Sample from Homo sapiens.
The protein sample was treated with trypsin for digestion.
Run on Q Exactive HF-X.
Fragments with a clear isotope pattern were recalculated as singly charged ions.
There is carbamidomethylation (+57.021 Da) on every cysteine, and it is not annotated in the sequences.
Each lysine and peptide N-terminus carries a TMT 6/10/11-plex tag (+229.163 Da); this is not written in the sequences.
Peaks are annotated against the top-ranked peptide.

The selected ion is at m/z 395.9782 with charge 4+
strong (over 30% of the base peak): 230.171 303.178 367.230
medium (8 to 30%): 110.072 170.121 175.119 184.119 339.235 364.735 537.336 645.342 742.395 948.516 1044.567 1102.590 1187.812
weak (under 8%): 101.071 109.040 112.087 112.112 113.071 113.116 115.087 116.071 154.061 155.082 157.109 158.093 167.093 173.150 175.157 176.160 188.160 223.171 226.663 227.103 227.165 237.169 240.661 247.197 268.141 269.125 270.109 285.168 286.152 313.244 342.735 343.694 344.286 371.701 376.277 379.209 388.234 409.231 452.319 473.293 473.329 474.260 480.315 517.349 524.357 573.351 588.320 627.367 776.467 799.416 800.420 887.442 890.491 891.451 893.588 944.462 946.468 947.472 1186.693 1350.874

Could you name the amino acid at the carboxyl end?
Arginine, symbol R.

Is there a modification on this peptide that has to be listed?
Nope.

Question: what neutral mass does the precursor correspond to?
The m/z less the proton mass (1.00728), all multiplied by 4, is 1579.884 Da.

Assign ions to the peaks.
y(1) +R (175.119) | y(2) +Q (303.178) | y(4)(2+) +KD (388.234) | y(5) +D (890.491) | y(6)(2+) +G (474.260) | y(7) +P (1044.567) | b(1) +H (367.230) | b(1)(2+) (184.119) | b(2) +I (480.315) | b(2)(2+) (240.661) | b(3) +G (537.336) | y(1)-H2O (157.109) | y(1)-NH3 (158.093) | y(2)-H2O (285.168) | y(2)-NH3 (286.152) | b(7)-H2O(2+) (573.351) | a(1) (339.235) | a(2) (452.319) | internal-GP (155.082) | internal-PGD (270.109) | internal-DK (473.293) | internal-DKD (588.320) | internal-PGDK (627.367) | internal-GDKD (645.342) | internal-PGDKD (742.395) | immonium Q (101.071) | immonium H (110.072) | immonium R-NH3 (112.087) | tag ion (230.171)

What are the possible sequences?
HIGPGDKDQR, 0.99

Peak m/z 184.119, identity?
The signal at m/z 184.119 corresponds to b(1)(2+), namely the first residue (H), charge 2+.

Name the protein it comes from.
Glycine dehydrogenase (decarboxylating), mitochondrial (GLDC, P23378), residues 67 to 76.